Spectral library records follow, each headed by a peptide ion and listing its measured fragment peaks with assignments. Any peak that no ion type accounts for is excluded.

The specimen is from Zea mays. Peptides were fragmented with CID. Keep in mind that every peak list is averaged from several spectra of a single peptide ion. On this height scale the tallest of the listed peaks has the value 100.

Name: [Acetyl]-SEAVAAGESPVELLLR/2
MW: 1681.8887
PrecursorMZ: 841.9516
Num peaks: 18
241.078 16 b2-H2O
259.087 20 b2
330.125 89 b3
401.284 9 y3
429.191 95 b4
500.227 100 b5
571.263 39 b6
628.283 13 b7
643.399 6 y5
757.328 6 b8
832.935 5 p-H2O 2+
839.523 32 y7
926.557 51 y8
1055.595 21 y9
1094.608 7 y10-H2O
1112.618 76 y10
1183.656 38 y11
1254.695 38 y12
Reliability: very strong, 99%